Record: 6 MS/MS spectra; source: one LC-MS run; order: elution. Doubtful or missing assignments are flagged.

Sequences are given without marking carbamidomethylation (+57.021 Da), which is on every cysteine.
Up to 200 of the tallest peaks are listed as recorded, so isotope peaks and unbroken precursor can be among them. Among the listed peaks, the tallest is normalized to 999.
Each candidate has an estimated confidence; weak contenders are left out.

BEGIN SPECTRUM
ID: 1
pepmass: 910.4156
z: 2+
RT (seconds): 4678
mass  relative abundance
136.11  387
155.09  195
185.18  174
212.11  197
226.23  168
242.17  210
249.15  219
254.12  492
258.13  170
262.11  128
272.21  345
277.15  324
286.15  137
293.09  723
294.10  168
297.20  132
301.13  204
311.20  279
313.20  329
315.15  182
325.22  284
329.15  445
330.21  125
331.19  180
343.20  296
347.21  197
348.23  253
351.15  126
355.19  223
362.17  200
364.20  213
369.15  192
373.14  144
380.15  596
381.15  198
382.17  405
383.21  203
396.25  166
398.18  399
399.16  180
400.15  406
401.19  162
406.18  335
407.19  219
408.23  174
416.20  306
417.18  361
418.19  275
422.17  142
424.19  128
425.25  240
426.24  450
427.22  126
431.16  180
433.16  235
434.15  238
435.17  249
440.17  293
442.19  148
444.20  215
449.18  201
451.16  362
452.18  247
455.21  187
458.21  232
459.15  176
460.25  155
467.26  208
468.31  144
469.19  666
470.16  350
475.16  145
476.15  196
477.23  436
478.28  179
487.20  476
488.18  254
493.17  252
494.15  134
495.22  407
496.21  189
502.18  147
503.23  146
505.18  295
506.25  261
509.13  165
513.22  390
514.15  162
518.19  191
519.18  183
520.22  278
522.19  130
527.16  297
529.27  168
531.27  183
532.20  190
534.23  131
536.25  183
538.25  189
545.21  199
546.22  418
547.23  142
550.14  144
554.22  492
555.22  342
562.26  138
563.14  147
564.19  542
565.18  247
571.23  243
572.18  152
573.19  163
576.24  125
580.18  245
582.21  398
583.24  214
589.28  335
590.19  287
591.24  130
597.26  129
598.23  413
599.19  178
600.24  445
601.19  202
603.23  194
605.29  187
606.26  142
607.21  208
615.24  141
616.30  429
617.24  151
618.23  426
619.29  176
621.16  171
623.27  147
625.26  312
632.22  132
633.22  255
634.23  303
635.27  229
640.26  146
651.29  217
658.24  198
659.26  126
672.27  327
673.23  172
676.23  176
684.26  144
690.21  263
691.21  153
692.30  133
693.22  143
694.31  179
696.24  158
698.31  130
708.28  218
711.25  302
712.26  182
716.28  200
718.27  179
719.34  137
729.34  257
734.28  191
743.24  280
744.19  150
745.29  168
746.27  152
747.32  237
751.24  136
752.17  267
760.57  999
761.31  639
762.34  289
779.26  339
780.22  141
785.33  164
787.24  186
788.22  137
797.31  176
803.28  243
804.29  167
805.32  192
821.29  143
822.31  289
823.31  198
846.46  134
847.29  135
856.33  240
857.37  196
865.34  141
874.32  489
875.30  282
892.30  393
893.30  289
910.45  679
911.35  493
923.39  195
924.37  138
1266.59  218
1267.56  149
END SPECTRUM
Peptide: unknown

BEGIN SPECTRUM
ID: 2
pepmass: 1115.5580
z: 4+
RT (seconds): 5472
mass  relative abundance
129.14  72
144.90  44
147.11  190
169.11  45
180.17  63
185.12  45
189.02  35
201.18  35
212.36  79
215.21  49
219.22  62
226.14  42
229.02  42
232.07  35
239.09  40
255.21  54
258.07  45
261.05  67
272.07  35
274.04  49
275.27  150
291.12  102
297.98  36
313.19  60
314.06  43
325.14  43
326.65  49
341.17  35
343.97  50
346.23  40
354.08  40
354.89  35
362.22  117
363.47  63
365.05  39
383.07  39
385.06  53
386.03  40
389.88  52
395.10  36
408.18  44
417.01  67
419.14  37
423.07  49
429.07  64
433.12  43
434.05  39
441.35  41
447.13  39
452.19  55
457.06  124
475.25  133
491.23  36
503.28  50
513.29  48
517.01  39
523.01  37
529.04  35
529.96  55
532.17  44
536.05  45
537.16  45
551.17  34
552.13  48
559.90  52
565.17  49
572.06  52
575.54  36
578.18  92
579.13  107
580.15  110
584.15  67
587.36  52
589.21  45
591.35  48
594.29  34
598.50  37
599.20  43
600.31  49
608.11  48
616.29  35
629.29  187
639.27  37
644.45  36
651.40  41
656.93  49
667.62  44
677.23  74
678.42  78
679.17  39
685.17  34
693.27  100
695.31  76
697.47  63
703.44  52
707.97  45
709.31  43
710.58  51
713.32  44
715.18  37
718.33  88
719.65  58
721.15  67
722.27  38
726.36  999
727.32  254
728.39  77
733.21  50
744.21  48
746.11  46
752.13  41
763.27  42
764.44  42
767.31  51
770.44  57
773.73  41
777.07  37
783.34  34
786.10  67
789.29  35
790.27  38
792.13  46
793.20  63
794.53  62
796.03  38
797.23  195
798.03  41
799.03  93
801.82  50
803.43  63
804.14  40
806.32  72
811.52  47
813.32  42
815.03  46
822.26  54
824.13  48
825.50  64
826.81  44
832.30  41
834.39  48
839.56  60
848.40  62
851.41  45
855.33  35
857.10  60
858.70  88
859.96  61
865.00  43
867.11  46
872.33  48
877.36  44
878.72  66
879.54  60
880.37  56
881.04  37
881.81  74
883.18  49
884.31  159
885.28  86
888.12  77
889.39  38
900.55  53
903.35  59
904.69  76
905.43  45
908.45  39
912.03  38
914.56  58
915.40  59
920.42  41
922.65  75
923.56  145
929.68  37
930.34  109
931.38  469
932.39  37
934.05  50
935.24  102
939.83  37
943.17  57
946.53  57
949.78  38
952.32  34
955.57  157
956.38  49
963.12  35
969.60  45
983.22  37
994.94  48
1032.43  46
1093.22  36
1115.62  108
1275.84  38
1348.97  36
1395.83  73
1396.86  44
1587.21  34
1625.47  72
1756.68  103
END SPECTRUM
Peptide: unassigned

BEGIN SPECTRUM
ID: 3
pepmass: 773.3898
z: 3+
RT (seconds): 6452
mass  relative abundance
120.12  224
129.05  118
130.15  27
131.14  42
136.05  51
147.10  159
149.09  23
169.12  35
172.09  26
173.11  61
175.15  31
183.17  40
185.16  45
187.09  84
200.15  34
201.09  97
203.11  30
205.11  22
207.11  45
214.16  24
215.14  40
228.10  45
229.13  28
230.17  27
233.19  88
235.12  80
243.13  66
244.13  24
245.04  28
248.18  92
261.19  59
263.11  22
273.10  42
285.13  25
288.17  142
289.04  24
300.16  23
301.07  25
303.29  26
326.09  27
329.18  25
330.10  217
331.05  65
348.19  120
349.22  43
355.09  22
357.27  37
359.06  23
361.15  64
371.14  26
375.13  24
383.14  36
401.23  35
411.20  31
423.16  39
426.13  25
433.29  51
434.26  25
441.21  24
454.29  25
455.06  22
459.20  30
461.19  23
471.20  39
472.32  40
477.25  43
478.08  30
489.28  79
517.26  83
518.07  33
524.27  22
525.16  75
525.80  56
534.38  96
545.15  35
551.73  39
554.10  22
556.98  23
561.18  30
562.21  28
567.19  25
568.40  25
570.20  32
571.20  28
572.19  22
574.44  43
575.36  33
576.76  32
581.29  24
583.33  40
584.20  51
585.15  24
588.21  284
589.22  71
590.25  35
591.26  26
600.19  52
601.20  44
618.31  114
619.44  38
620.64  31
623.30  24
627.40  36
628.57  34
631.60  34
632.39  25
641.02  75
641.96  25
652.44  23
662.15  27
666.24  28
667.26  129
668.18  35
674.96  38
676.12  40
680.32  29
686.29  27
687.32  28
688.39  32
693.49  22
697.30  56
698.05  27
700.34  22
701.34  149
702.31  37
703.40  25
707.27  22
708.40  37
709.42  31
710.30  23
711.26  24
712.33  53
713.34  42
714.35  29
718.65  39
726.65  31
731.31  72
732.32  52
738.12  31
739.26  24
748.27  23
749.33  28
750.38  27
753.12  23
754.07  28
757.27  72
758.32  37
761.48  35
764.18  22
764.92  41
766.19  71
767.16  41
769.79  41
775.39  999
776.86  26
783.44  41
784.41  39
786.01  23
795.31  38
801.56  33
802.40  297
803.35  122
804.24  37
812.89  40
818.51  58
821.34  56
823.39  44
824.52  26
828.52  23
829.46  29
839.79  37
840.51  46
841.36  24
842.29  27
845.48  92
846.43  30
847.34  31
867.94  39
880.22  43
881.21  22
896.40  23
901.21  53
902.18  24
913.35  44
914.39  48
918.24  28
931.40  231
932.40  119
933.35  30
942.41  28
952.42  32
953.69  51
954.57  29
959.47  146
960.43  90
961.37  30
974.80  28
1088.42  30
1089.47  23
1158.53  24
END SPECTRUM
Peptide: no peptide assigned

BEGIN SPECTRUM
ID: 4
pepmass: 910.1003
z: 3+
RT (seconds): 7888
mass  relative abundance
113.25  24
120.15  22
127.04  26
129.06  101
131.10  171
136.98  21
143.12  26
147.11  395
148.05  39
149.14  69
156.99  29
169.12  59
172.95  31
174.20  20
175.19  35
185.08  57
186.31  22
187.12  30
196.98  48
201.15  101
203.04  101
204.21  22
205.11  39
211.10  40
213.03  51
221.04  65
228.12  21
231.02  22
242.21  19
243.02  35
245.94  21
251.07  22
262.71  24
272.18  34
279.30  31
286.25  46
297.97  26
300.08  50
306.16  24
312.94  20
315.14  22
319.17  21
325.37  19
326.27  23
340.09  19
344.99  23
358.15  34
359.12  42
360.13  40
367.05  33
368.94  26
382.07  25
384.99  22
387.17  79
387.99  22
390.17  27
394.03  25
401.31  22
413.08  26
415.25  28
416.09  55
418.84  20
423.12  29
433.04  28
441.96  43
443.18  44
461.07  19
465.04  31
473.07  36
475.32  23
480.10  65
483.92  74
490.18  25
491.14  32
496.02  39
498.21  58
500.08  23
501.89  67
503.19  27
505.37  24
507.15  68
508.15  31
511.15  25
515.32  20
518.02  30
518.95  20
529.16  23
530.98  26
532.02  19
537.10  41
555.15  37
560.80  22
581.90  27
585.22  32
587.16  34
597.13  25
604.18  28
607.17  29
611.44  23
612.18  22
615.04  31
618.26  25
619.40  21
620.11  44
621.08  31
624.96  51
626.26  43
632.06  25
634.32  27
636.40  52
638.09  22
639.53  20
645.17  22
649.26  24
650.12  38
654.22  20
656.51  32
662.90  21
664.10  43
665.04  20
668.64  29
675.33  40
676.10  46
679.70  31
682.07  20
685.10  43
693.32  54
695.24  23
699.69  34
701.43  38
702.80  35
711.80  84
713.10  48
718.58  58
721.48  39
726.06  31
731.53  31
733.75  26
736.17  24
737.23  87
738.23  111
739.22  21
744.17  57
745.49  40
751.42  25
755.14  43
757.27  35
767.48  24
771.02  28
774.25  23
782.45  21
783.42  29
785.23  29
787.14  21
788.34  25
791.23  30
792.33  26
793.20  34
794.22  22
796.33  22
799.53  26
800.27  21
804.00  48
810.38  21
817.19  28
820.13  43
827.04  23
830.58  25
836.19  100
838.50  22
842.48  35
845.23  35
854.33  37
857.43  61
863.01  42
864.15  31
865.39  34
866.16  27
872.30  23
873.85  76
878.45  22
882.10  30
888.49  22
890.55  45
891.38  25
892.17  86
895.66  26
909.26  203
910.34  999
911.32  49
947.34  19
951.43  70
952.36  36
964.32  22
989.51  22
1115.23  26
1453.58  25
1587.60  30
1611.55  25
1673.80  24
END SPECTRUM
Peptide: no peptide assigned

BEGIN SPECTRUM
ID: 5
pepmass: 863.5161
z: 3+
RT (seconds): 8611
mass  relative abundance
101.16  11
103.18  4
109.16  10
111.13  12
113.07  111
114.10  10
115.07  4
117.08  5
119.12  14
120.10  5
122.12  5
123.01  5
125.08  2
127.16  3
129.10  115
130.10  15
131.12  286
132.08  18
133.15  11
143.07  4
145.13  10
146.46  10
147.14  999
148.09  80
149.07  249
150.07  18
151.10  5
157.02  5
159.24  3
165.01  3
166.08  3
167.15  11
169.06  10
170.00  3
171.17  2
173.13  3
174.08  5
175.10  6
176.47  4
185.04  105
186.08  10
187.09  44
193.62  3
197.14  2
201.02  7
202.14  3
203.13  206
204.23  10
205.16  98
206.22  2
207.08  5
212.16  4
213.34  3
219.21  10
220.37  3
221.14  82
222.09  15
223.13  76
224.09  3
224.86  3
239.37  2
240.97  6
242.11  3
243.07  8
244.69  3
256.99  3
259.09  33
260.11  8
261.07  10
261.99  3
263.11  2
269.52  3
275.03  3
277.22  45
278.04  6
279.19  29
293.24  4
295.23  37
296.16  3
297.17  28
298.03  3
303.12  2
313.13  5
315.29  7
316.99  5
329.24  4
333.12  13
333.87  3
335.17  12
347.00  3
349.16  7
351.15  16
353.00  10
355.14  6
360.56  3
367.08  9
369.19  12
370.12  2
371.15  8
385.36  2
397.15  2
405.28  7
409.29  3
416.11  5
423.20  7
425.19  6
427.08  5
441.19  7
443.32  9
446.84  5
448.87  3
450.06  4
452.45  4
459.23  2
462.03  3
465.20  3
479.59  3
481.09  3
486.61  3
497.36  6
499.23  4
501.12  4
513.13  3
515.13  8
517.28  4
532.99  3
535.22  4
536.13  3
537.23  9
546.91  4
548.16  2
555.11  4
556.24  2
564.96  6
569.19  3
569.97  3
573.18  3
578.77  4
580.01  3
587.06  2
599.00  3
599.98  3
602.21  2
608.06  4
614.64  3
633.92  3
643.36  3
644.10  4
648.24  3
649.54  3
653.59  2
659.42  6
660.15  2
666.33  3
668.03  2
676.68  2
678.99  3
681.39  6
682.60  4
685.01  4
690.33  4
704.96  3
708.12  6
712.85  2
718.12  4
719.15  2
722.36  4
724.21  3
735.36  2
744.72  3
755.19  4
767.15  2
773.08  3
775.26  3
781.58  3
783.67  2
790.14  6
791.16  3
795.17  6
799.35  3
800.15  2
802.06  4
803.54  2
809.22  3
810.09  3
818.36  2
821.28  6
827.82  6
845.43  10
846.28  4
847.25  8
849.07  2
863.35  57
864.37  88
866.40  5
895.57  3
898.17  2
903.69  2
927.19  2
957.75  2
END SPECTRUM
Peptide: unknown

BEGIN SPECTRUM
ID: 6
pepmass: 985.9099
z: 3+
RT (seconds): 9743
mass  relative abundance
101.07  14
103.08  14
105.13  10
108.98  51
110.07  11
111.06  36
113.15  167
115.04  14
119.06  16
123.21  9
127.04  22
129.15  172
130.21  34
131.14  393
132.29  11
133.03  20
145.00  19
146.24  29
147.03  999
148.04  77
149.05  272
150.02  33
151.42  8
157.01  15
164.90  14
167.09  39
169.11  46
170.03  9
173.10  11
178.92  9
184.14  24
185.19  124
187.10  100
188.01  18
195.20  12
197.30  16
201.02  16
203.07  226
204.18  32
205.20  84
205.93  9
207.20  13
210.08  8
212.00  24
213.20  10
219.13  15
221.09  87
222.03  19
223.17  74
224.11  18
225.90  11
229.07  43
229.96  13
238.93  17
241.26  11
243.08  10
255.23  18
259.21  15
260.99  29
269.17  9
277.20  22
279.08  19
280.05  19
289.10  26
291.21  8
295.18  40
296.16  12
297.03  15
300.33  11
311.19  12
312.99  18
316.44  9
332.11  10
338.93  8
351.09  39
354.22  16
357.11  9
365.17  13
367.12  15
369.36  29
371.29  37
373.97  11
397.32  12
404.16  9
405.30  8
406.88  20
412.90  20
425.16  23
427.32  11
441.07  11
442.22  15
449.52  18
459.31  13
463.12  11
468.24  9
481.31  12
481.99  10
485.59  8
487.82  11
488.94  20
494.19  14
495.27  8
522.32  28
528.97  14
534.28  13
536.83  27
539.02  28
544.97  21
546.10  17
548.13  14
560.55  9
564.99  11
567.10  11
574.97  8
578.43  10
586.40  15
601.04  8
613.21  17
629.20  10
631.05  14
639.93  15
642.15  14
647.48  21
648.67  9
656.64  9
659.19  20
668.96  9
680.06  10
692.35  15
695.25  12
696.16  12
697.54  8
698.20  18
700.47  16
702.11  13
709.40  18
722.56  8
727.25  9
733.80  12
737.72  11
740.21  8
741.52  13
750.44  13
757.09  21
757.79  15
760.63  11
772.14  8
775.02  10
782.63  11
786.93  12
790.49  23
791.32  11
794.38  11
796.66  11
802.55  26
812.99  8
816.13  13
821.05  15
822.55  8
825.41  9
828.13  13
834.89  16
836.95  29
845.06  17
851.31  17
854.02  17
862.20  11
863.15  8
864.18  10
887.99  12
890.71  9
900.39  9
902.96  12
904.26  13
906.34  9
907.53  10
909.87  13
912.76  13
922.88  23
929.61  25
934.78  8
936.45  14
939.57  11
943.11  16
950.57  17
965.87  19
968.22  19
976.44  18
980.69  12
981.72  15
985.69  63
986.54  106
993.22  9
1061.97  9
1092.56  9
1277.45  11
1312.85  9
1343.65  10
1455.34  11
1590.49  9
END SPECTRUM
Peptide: unassigned

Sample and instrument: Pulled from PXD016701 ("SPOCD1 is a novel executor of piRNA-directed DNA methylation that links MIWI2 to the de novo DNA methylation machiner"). Species sampled: Mus musculus. Experimental condition: material: foetal testis; time: embryonic day 16.5; genotype: Spocd1 HA-tagged (Spocd1HA/+); treatment: benzonase; extract: anti-HA immunoprecipitation. The proteins underwent trypsin digestion. Fragmentation by HCD; spectra measured on Orbitrap Fusion Lumos. Fragment m/z values are accurate only to about 0.5.